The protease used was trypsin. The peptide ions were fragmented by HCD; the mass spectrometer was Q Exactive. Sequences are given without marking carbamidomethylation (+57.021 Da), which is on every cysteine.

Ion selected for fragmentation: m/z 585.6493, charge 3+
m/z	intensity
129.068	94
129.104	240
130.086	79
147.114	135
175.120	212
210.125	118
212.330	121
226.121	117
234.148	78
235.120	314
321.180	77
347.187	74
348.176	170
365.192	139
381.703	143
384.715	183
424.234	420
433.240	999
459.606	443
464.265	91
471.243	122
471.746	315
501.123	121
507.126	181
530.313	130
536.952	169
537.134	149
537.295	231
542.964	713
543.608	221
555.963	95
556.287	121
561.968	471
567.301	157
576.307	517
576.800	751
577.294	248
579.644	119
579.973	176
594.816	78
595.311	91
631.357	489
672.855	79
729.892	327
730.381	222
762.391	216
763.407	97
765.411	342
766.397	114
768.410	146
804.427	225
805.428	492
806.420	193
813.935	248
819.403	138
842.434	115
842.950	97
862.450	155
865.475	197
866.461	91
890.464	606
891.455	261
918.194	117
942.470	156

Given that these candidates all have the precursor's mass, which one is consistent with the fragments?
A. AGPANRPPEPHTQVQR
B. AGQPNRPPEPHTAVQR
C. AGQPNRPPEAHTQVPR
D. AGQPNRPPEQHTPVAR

Answer: A (AGPANRPPEPHTQVQR). Matched b and y ions by option: 17 for A, 4 for B, 4 for C and 4 for D.

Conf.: confident
What each peak is: {"y1+": 175.120, "y4+": 530.313, "y5+": 631.357, "y6+": 768.410, "y6++": 384.715, "y7+": 865.475, "y7++": 433.240, "y10++": 594.816, "y11++": 672.855, "y12++": 729.892, "y13++": 765.411, "y14++": 813.935, "y14+++": 542.964, "y15++": 842.434, "y15+++": 561.968, "b2+": 129.068, "b3+": 226.121, "b6+": 567.301, "b9+": 890.464, "y7-H2O++": 424.234, "y14-NH3++": 805.428, "prec-H2O+++": 579.644, "prec-NH3+++": 579.973}